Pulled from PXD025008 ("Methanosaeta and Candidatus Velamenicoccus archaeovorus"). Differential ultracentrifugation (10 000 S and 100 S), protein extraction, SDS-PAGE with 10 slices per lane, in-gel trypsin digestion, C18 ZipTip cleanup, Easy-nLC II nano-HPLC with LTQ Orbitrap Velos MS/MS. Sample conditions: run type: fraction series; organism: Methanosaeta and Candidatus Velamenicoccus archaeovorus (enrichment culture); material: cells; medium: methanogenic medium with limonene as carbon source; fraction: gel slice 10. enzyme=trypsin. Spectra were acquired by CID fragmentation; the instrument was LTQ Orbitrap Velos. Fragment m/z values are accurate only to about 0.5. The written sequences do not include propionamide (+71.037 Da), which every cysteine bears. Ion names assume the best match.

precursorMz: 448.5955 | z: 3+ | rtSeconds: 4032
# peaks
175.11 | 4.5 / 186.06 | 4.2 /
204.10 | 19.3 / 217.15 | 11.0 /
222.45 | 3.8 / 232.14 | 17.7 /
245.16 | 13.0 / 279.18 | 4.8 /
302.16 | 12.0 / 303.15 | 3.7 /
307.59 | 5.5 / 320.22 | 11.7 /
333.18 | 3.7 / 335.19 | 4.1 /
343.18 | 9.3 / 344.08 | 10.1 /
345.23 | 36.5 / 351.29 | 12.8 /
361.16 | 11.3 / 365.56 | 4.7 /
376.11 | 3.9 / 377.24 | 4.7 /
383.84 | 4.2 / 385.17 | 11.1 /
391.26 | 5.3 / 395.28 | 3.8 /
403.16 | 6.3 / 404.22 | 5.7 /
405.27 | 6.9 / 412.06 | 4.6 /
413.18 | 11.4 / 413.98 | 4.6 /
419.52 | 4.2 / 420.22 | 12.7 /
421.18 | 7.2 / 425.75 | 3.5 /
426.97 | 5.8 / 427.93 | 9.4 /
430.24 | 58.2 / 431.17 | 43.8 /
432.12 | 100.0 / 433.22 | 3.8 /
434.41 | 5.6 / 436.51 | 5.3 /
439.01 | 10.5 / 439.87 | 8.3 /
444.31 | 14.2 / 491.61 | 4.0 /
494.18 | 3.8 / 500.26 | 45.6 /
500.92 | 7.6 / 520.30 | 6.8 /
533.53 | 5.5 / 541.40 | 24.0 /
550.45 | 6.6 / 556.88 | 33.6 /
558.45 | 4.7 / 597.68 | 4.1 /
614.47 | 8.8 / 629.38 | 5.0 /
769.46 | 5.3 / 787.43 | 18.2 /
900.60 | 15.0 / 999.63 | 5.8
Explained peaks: 175.11 = y1 | 232.14 = y2 | 345.23 = y3 | 444.31 = y4 | 279.18 = y5(2+) | 614.47 = y6 | 550.45 = y11(2+) | 245.16 = b2 | 344.08 = b3 | 558.45 = b5 | 629.38 = b6 | 787.43 = b8 | 900.60 = b9 | 999.63 = b10 | 500.26 = b10(2+) | 556.88 = b11(2+) | 541.40 = y11-H2O(2+) | 217.15 = a2
Top hit: MLVVDATGLVLGR - secure, 99%
Molecular formula: C59H106N16O17S
Monoisotopic mass: 1342.7643 Da
Precursor error: +0.3 ppm
Intensity explained: 36%
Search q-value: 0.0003
Order not fixed by the main ion series: M1-L2, V4-D5